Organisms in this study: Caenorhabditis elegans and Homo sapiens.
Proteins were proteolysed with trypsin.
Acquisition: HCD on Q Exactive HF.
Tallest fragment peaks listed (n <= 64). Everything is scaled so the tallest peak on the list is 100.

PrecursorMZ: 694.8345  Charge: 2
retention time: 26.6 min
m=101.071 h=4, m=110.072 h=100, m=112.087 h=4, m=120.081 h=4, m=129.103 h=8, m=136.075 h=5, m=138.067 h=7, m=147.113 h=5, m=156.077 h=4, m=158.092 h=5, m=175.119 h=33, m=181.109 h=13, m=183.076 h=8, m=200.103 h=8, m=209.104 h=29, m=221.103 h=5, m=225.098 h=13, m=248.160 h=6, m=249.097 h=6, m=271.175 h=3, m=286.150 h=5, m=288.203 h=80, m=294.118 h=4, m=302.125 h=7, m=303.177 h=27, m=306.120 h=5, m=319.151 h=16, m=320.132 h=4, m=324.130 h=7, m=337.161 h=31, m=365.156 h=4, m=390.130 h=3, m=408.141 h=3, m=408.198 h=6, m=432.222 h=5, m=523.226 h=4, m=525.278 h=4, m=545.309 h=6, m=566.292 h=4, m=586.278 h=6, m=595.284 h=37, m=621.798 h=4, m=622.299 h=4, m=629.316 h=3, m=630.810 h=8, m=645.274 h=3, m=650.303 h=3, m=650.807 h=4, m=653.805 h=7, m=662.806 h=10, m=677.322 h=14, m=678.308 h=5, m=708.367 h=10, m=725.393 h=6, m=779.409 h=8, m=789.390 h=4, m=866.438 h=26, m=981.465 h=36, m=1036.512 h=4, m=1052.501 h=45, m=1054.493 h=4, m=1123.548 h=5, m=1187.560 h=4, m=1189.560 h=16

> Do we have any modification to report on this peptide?
No modification to report.

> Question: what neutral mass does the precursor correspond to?
A neutral mass of 1387.654 Da follows from (m/z − 1.00728) × 2.

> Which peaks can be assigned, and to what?
101.071: imm Q
110.072: imm H
112.087: imm R-NH3
136.075: imm Y
158.092: y1-NH3
175.119: y1
181.109: int HA-CO
183.076: b2-NH3
200.103: b2
209.104: int HA
286.150: y2-NH3
303.177: y2
319.151: b3-H2O
320.132: b3-NH3
324.130: int HAD
337.161: b3
408.198: b4
432.222: y3
523.226: b5
545.309: y4
586.278: y10-H2O²⁺
595.284: y10²⁺
650.303: y11-H2O²⁺
650.807: y11-NH3²⁺
708.367: y5
779.409: y6
866.438: y7
981.465: y8
1052.501: y9
1189.560: y10

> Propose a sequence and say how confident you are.
  AQHADSAYIEQR (0.99)

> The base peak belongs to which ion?
m/z 110.072 is due to imm H, that is, the immonium ion of histidine.

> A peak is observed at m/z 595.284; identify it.
The peak at m/z 595.284 is y10²⁺: the last 10 residues (HADSAYIEQR), charge 2+.